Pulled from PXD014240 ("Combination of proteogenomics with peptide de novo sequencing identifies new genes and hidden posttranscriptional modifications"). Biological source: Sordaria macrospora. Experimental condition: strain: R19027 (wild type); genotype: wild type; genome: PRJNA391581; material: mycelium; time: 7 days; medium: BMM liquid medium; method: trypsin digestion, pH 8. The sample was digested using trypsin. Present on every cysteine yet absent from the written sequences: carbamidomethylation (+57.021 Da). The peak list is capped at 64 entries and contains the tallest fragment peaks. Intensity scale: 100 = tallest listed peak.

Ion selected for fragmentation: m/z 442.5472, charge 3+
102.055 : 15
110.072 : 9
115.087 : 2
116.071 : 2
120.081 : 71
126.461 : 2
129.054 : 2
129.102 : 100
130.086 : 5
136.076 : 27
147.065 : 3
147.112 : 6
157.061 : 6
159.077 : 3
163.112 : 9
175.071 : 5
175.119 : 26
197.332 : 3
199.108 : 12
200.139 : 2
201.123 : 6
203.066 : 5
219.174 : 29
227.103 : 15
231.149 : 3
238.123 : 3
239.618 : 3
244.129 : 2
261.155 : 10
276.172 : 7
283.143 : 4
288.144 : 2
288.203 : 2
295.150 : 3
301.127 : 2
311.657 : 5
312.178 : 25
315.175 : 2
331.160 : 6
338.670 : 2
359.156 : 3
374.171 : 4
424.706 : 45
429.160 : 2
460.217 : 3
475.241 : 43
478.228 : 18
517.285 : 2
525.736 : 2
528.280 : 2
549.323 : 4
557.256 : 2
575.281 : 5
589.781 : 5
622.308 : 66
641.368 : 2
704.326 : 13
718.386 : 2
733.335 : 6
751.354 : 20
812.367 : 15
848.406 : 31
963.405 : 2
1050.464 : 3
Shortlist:
  FKSDPEFYHR (prob. 99%)
Intensity explained: 68%; Bonds covered: 8 of 9; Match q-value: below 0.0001; Source protein: Uncharacterized protein (SMACR_00232, A0A8S9A805); Protein's organism: Sordaria macrospora; Measured neutral mass: 1324.620 Da; Order not shown by the fragments: S3-D4
Ions assigned:
102.055 : 15 imm E
110.072 : 9 imm H
115.087 : 2 n/a
116.071 : 2 n/a
120.081 : 71 imm F
126.461 : 2 n/a
129.054 : 2 n/a
129.102 : 100 n/a
130.086 : 5 n/a
136.076 : 27 imm Y
147.065 : 3 n/a
147.112 : 6 n/a
157.061 : 6 n/a
159.077 : 3 n/a
163.112 : 9 n/a
175.071 : 5 int. SD-CO
175.119 : 26 y1
197.332 : 3 n/a
199.108 : 12 int. PE-CO
200.139 : 2 n/a
201.123 : 6 n/a
203.066 : 5 int. SD
219.174 : 29 n/a
227.103 : 15 int. PE
231.149 : 3 n/a
238.123 : 3 y3^2+
239.618 : 3 b4^2+
244.129 : 2 n/a
261.155 : 10 n/a
276.172 : 7 b2
283.143 : 4 n/a
288.144 : 2 b5^2+
288.203 : 2 n/a
295.150 : 3 y2-NH3
301.127 : 2 int. YH
311.657 : 5 y4^2+
312.178 : 25 y2
315.175 : 2 n/a
331.160 : 6 int. KSD
338.670 : 2 n/a
359.156 : 3 n/a
374.171 : 4 int. PEF
424.706 : 45 y6^2+
429.160 : 2 int. SDPE
460.217 : 3 b4-H2O
475.241 : 43 y3
478.228 : 18 b4
517.285 : 2 n/a
525.736 : 2 y8^2+
528.280 : 2 n/a
549.323 : 4 n/a
557.256 : 2 n/a
575.281 : 5 b5
589.781 : 5 y9^2+
622.308 : 66 y4
641.368 : 2 n/a
704.326 : 13 b6
718.386 : 2 n/a
733.335 : 6 y5-H2O
751.354 : 20 y5
812.367 : 15 n/a
848.406 : 31 y6
963.405 : 2 n/a
1050.464 : 3 y8